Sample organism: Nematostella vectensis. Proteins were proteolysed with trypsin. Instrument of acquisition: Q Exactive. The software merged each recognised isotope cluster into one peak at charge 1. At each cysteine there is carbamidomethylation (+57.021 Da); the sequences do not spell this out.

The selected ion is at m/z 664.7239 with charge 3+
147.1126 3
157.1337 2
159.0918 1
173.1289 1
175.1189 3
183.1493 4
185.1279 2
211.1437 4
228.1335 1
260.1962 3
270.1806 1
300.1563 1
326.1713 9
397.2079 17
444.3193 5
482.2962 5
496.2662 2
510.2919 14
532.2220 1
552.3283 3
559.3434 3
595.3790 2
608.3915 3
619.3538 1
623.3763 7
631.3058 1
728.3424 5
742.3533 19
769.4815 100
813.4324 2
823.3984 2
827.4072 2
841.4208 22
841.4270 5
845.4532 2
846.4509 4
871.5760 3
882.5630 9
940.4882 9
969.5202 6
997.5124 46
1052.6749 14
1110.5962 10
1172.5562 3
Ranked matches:
1) LPVCGSQVVGLIPLDAILK [0.99]
Mods: only the fixed ones
Calculated monoisotopic mass: 1991.1489 Da
Precursor error: +0.5 ppm
Cleavages seen: 11 of 18
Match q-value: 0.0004
Protein: Formimidoyltransferase-cyclodeaminase (NEMVEDRAFT_v1g162049, A7RRV9)
Protein positions: 294-312
Protein's organism: Nematostella vectensis
Neutral mass: 1991.150 Da
Residues whose order the peaks leave open: L1-P2, V3-Q7, P13-L14, A16-I17
Peak labels: y1 = 147.11; int(AI-CO) = 157.13; a2 = 183.15; int(AI) = 185.13; b2 = 211.14; int(QV) = 228.13; y2 = 260.20; int(VGL) = 270.18; int(LDA) = 300.16; int(PLD) = 326.17; int(PLDA) = 397.21; y4 = 444.32; int(PLDAI) = 510.29; y5 = 559.34; int(PLDAIL) = 623.38; b7 = 742.35; y7 = 769.48; a8 = 813.43; b8 = 841.42; y8 = 882.56; b9 = 940.49; a10 = 969.52; b10 = 997.51; y10 = 1052.67; b11 = 1110.60